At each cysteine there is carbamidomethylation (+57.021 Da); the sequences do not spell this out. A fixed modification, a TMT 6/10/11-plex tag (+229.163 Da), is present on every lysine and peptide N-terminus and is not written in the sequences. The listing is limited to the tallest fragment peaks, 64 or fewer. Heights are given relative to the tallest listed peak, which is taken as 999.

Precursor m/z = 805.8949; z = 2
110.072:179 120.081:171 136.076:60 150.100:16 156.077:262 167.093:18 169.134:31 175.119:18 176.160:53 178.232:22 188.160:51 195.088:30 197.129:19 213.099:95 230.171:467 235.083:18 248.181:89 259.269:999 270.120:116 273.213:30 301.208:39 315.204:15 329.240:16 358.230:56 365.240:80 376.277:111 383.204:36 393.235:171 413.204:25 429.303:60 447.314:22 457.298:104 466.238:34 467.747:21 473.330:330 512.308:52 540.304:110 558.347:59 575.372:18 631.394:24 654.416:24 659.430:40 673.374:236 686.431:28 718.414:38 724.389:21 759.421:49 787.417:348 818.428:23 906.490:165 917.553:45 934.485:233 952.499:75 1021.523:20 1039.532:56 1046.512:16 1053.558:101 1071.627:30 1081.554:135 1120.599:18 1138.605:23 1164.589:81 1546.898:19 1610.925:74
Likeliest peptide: AGVTDNFFM[Oxidation]IGGH
Certainty: very high
Could also be: none in contention
Mods: oxidation on M9 | Calculated monoisotopic mass: 1609.7762 Da | Share of listed intensity explained: 51% | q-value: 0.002 | Protein's organism: Bacillus subtilis
Fragment matches:
  110.072 immonium H
  120.081 immonium F
  156.077 y1
  195.088 y2-H2O
  213.099 y2
  230.171 whole tag
  270.120 y3
  273.213 a1
  301.208 b1
  358.230 b2
  383.204 y4
  429.303 a3
  457.298 b3
  466.238 y5-CH4SO
  558.347 b4
  673.374 b5
  759.421 a6
  787.417 b6
  906.490 a7
  934.485 b7
  1053.558 a8
  1081.554 b8
  1164.589 b9-CH4SO

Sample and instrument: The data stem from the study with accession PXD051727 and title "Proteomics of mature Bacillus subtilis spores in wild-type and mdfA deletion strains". The sample derives from Bacillus subtilis PY79. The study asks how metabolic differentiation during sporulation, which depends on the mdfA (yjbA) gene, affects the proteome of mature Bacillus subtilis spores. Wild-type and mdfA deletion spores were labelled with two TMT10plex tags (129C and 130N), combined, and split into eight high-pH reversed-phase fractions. Recorded for this sample: strain: PY79; material: mature spores; extract: high pH reversed-phase peptide fraction; fraction: 5. Proteins were cut into peptides with trypsin. Acquired on Orbitrap Fusion.